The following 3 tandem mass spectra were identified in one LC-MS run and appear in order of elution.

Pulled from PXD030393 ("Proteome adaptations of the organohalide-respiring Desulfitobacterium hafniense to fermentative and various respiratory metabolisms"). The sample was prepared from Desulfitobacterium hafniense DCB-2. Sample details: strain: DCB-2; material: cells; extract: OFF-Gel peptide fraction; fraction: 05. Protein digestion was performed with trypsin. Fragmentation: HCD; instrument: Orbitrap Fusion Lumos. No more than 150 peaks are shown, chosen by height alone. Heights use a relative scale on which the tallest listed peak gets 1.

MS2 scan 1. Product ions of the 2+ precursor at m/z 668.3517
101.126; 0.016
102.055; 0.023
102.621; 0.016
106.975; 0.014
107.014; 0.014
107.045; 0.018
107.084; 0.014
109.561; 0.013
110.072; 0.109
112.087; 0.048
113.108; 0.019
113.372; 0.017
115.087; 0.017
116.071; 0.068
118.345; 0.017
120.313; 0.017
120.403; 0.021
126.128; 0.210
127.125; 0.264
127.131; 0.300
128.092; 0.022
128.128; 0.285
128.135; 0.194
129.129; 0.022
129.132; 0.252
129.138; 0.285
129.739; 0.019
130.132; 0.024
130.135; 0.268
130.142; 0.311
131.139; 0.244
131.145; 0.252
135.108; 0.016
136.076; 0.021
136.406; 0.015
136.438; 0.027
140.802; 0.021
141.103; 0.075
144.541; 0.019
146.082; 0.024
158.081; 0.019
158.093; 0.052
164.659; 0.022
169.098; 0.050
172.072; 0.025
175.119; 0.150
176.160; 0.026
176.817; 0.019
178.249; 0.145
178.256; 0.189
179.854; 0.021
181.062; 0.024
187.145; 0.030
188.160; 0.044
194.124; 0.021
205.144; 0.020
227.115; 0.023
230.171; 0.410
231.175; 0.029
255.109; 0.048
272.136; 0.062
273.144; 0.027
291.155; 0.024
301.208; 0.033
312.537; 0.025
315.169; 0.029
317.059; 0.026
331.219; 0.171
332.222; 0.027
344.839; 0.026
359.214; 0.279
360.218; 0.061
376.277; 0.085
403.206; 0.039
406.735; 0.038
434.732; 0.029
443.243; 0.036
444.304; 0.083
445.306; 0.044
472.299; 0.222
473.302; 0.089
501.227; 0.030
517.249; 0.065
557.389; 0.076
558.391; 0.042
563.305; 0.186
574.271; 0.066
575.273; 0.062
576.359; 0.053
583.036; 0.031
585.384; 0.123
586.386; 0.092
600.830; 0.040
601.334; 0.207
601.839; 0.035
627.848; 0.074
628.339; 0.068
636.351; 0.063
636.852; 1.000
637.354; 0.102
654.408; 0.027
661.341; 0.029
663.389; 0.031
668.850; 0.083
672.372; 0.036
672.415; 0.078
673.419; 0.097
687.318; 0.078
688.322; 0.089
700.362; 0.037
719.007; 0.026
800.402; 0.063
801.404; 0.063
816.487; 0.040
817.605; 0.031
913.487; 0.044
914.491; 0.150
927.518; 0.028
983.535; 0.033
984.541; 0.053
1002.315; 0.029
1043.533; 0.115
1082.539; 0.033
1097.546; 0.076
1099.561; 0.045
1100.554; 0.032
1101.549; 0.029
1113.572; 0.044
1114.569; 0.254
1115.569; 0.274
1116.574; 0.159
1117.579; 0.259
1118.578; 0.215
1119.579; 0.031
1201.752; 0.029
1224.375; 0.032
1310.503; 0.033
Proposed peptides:
  [TMT6plex]-ELISM[Oxidation]NGGNR | 99%
Calculated monoisotopic mass: 1334.6815 Da
Ion assignments:
imm(E) 102.055
imm(R-NH3) 112.087
tag reporter 126.128
tag reporter 127.125
tag reporter 127.131
tag reporter 128.128
tag reporter 128.135
tag reporter 129.129
tag reporter 129.132
tag reporter 129.138
tag reporter 130.132
tag reporter 130.135
tag reporter 130.142
tag reporter 131.139
tag reporter 131.145
y1-NH3 158.093
y1 175.119
whole tag 230.171
whole tag isotope 231.175
y2-NH3 272.136
a1 331.219
a1 isotope 332.222
b1 359.214
b1 isotope 360.218
y4 403.206
a2 444.304
a2 isotope 445.306
b2 472.299
b2 isotope 473.302
y5 517.249
a3 557.389
a3 isotope 558.391
b3 585.384
b3 isotope 586.386
precursor-CH4SO++ 636.351
b4-H2O 654.408
b4 672.415
y7-CH4SO 687.318
y8-CH4SO 800.402
y8-CH4SO isotope 801.404
y9-CH4SO 913.487
b8-CH4SO 983.535

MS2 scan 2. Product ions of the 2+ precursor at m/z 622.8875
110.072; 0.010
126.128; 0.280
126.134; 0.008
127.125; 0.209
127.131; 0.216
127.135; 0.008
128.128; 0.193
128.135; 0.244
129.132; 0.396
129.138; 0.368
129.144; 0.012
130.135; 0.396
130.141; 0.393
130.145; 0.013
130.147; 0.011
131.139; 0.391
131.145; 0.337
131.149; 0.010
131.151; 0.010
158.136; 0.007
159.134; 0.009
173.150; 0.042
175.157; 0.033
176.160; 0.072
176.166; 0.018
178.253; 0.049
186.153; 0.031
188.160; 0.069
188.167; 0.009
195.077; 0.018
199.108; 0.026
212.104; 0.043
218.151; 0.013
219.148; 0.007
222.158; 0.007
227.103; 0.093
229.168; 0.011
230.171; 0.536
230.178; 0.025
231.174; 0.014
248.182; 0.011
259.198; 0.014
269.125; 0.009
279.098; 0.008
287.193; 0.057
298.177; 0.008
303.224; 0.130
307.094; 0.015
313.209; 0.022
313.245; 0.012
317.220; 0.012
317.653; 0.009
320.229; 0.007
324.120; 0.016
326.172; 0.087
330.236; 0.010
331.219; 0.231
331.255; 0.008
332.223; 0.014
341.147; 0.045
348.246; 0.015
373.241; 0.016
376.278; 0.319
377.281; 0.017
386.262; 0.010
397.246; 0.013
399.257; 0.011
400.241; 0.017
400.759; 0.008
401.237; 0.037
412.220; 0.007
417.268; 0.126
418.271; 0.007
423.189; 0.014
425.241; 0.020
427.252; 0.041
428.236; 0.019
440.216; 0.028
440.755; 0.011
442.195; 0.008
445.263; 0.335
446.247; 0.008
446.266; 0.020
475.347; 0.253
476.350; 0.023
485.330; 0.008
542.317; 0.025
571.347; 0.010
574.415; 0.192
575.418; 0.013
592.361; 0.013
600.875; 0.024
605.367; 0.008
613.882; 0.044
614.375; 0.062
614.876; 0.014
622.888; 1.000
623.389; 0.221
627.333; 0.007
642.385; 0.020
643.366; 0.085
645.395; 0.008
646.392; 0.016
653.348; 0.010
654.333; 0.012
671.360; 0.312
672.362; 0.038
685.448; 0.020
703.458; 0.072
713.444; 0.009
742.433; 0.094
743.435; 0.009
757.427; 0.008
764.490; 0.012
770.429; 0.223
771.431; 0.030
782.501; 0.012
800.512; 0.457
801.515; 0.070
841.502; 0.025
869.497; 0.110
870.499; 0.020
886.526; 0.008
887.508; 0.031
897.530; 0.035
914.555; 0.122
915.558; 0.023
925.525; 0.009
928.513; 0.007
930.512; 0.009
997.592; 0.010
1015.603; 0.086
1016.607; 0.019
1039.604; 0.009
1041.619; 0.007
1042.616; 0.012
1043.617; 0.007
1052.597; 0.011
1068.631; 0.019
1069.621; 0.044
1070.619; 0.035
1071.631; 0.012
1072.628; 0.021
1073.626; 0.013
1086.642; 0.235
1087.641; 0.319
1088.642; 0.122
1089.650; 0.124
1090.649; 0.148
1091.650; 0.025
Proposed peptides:
  [TMT6plex]-TNPEVVK[TMT6plex] | 99%
Calculated monoisotopic mass: 1243.7542 Da
Ion assignments:
tag reporter 126.128
tag reporter 126.134
tag reporter 127.125
tag reporter 127.131
tag reporter 127.135
tag reporter 128.128
tag reporter 128.135
tag reporter 129.132
tag reporter 129.138
tag reporter 129.144
tag reporter 130.135
tag reporter 130.141
tag reporter 130.145
tag reporter 130.147
tag reporter 131.139
tag reporter 131.145
tag reporter 131.149
tag reporter 131.151
internal PE-CO 199.108
internal NP 212.104
internal PE 227.103
whole tag 230.171
whole tag isotope 231.174
a1 303.224
internal PEV 326.172
b1 331.219
b1 isotope 332.223
internal NPE 341.147
y1 376.278
y1 isotope 377.281
y5++ 400.759
a2 417.268
a2 isotope 418.271
internal PEVV 425.241
b2-H2O 427.252
b2-NH3 428.236
internal NPEV 440.216
b2 445.263
b2 isotope 446.266
y2 475.347
y2 isotope 476.350
b3 542.317
y3 574.415
y3 isotope 575.418
precursor-H2O++ 613.882
precursor-NH3++ 614.375
precursor-NH3++ isotope 614.876
precursor++ 622.888
precursor++ isotope 623.389
a4 643.366
b4-H2O 653.348
b4-NH3 654.333
b4 671.360
b4 isotope 672.362
y4-H2O 685.448
y4 703.458
a5 742.433
a5 isotope 743.435
b5 770.429
b5 isotope 771.431
y5-H2O 782.501
y5 800.512
y5 isotope 801.515
a6 841.502
b6 869.497
b6 isotope 870.499
y6-NH3 897.530
y6 914.555
y6 isotope 915.558

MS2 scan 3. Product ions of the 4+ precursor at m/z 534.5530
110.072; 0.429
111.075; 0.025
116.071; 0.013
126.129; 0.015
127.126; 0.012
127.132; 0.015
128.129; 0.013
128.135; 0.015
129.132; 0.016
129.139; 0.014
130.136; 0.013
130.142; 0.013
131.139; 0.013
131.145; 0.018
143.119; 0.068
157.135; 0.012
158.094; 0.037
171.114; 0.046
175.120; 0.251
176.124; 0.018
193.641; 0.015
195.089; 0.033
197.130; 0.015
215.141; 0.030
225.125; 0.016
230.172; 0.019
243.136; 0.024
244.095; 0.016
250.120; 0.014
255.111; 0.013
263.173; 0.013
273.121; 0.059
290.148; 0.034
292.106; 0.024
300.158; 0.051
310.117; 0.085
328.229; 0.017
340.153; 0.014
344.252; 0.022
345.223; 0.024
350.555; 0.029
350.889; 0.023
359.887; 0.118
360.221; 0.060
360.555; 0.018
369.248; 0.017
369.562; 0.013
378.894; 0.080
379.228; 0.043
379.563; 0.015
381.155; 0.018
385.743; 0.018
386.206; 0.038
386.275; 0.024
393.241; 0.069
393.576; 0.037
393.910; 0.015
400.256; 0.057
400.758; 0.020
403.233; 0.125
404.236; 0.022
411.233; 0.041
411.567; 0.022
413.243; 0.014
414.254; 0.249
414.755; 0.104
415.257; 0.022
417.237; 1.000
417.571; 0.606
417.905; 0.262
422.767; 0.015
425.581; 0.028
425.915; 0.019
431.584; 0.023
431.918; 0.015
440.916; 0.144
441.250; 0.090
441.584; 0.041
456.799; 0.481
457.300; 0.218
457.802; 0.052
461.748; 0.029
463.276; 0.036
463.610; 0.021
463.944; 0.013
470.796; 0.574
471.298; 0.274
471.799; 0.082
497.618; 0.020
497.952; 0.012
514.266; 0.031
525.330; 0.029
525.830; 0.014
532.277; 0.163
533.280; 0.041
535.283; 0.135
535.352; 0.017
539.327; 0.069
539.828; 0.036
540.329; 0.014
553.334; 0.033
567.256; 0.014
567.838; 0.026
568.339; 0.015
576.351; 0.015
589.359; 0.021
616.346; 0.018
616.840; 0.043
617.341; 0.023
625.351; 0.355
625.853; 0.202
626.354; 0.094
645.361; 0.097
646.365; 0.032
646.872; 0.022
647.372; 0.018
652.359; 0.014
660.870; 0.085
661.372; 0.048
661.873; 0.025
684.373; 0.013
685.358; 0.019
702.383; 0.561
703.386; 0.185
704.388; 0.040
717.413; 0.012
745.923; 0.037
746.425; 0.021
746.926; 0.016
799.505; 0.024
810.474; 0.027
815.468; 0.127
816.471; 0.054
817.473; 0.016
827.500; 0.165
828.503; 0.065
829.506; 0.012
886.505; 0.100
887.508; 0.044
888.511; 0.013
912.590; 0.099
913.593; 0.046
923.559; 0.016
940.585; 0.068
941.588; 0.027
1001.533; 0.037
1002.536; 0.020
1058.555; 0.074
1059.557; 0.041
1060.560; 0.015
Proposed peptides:
  [TMT6plex]-RPSLSGIHGDALGLELDR | 99%
Calculated monoisotopic mass: 2134.1698 Da
Ion assignments:
imm(H) 110.072
imm(H) isotope 111.075
tag reporter 126.129
tag reporter 127.126
tag reporter 127.132
tag reporter 128.129
tag reporter 128.135
tag reporter 129.132
tag reporter 129.139
tag reporter 130.136
tag reporter 130.142
tag reporter 131.139
tag reporter 131.145
internal GI-CO 143.119
y1-NH3 158.094
internal GI 171.114
y1 175.120
y1 isotope 176.124
b1++ 193.641
internal HG 195.089
internal LE-CO 215.141
internal LE-H2O 225.125
whole tag 230.172
internal LE 243.136
internal GDA 244.095
y2-NH3 273.121
y2 290.148
internal DAL 300.158
internal HGD 310.117
b8+++ 359.887
b8+++ isotope 360.221
b8+++ 2nd isotope 360.555
b9+++ 378.894
b9+++ isotope 379.228
b9+++ 2nd isotope 379.563
internal HGDA 381.155
b5++ 385.743
y3-NH3 386.206
b1 386.275
y3 403.233
y3 isotope 404.236
internal LGLE 413.243
b6++ 414.254
b6++ isotope 414.755
b6++ 2nd isotope 415.257
b10+++ 417.237
b10+++ isotope 417.571
b10+++ 2nd isotope 417.905
b11+++ 440.916
b11+++ isotope 441.250
b11+++ 2nd isotope 441.584
b7++ 470.796
b7++ isotope 471.298
b7++ 2nd isotope 471.799
b13+++ 497.618
b13+++ isotope 497.952
y4-H2O 514.266
y4 532.277
y4 isotope 533.280
b8++ 539.327
b8++ isotope 539.828
b8++ 2nd isotope 540.329
b3-NH3 553.334
b9++ 567.838
b9++ isotope 568.339
b10-H2O++ 616.346
b10-NH3++ 616.840
b10-NH3++ isotope 617.341
b10++ 625.351
b10++ isotope 625.853
b10++ 2nd isotope 626.354
y5 645.361
y5 isotope 646.365
y5 2nd isotope 647.372
b11-NH3++ 652.359
b11++ 660.870
b11++ isotope 661.372
b11++ 2nd isotope 661.873
y6-H2O 684.373
y6-NH3 685.358
y6 702.383
y6 isotope 703.386
y6 2nd isotope 704.388
b12++ 717.413
b13++ 745.923
b13++ isotope 746.425
b13++ 2nd isotope 746.926
a6 799.505
b6-NH3 810.474
y7 815.468
y7 isotope 816.471
y7 2nd isotope 817.473
b6 827.500
b6 isotope 828.503
b6 2nd isotope 829.506
y8 886.505
y8 isotope 887.508
y8 2nd isotope 888.511
a7 912.590
a7 isotope 913.593
b7-NH3 923.559
b7 940.585
b7 isotope 941.588
y9 1001.533
y9 isotope 1002.536
y10 1058.555
y10 isotope 1059.557
y10 2nd isotope 1060.560